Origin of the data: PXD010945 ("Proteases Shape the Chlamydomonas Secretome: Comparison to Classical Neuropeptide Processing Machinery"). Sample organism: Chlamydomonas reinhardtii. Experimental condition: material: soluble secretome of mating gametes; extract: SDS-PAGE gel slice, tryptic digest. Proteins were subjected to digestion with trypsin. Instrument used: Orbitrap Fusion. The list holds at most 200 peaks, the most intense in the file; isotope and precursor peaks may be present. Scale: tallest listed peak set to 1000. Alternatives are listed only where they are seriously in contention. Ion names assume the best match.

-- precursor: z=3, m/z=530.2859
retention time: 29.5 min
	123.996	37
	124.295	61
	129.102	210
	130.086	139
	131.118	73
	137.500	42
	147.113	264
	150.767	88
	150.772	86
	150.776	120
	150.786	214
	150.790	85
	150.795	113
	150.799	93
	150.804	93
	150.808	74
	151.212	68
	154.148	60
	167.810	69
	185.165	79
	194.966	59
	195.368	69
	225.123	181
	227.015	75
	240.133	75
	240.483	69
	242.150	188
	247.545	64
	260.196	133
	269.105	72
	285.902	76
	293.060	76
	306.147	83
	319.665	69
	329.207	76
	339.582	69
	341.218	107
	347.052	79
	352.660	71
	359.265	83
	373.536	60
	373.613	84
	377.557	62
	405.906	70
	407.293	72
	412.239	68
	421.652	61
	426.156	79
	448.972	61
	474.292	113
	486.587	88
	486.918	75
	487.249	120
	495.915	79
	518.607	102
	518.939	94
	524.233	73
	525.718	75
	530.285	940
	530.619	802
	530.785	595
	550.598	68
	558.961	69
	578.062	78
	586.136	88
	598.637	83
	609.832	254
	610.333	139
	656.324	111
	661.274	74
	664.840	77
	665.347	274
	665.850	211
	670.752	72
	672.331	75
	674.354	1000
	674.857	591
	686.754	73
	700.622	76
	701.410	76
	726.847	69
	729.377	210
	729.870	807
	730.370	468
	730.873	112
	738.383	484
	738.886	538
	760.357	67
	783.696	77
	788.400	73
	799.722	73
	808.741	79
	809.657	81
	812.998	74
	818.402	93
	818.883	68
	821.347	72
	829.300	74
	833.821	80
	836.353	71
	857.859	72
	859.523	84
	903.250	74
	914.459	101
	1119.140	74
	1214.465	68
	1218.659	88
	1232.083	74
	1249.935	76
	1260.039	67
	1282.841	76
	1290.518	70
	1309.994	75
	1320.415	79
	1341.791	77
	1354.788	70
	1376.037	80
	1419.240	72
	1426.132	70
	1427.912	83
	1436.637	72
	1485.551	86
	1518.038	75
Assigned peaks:
y11^2: 674.35
precursor^3: 530.29
y12-NH3^2: 729.87
precursor^3 M+1: 530.62
y11^2 M+1: 674.86
y12^2 M+1: 738.89
y12^2: 738.38
y12-NH3^2 M+1: 730.37
y11-H2O^2: 665.35
y1: 147.11
y10^2: 609.83
y11-H2O^2 M+1: 665.85
y1-H2O: 129.10
y12-H2O^2: 729.38
b2: 242.15
b2-NH3: 225.12
y1-NH3: 130.09
y10^2 M+1: 610.33
y2: 260.20
y4: 474.29
y12-NH3^2 M+2: 730.87
b11-H2O^2: 656.32
y10: 1218.66
y7: 859.52
y3: 359.27
Interpretation: IQETEEKEKDVIK (confident, 99%)
Elemental formula: C68H117N17O26 | Bonds covered: 8 of 12 | Species: Chlamydomonas reinhardtii | Order not shown by the fragments: T4-E6, K7-K9